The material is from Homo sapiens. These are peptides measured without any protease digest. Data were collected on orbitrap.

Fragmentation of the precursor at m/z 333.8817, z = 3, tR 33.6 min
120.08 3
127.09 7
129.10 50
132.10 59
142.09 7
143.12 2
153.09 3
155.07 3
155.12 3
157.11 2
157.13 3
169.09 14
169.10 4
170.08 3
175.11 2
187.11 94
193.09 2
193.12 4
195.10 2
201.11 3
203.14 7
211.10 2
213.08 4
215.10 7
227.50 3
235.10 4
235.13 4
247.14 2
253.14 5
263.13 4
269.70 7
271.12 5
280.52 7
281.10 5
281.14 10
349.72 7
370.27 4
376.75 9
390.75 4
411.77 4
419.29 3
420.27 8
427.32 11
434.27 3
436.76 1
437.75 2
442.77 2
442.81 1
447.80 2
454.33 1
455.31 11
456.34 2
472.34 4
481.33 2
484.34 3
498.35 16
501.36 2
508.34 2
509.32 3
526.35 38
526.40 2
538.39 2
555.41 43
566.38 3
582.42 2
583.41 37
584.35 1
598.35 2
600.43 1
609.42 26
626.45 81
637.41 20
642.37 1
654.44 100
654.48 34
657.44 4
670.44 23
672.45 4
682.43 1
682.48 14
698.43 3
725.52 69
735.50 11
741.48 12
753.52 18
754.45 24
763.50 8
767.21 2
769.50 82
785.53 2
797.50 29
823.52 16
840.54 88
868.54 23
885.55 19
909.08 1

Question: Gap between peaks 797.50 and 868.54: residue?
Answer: Gap 71.04: alanine (A), residue mass 71.04.

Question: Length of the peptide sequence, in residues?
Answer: The peptide is 9 residues long.

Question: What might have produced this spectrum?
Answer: DVKKRAVAL
Assignment confidence: 99%
Other candidates: n/a

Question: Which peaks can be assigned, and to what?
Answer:
* 132.10 = y1
* 187.11 = a2
* 203.14 = y2
* 215.10 = b2
* 349.72 = b6++
* 442.81 = y8++
* 657.44 = y6
* 670.44 = a6
* 698.43 = b6
* 769.50 = a7
* 797.50 = b7
* 840.54 = a8
* 868.54 = b8

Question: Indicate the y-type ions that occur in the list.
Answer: y1, y2, y6 and y8.

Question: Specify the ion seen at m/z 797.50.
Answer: m/z 797.50 is identified as b7, representing the first 7 residues (DVKKRAV), charge 1+.

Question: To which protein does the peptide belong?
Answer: Dystonin (DST, Q03001), residues 6032 to 6040.

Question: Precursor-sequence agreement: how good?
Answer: From the calculated m/z, 333.8818, an error of -0.4 ppm follows.